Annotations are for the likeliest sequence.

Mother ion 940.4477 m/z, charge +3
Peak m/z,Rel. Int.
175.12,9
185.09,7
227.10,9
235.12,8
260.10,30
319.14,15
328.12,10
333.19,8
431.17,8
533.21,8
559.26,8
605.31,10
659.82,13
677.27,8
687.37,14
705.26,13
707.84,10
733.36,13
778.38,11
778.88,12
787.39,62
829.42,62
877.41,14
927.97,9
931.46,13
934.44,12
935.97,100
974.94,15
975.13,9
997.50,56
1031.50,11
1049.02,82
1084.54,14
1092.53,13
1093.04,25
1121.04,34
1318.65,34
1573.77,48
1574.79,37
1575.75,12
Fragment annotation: 333.19 (y2+ +WK), 829.42 (y8+), 997.50 (y10+ +PA), 1084.54 (y11+ +S), 1318.65 (y13+ +PH), 659.82 (y13++), 1573.77 (y16+ +PGT), 787.39 (y16++), 935.97 (y19++ +PSL), 1049.02 (y21++ +PE), 1121.04 (y23++ +GS), 260.10 (b2+ +MQ), 431.17 (b4+ +NG), 1092.53 (b22++), 778.38 (y16-H2O++), 778.88 (y16-NH3++), 705.26 (b7-NH3+), 934.44 (prec-NH3+++), 185.09 (internal-SP), 227.10 (internal-PE), 235.12 (internal-PH), 319.14 (internal-NGF), 1093.04 (b22++ isotope)
Candidate: MQNGFGSPEPSLPGTPHSPAPPSGGTWK as its M+1 isotope, probability 0.90
PTMs: none; From protein: Zinc finger protein 687 (ZNF687, Q8N1G0); Organism: Homo sapiens; Residues whose order the peaks leave open: M1-Q2, N3-G4, G6-S7, P8-E9, P10-L12, P13-T15, P16-H17, P19-A20, S23-T26, W27-K28

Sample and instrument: Organism of origin: Homo sapiens. Digest: trypsin. The method of fragmentation was HCD.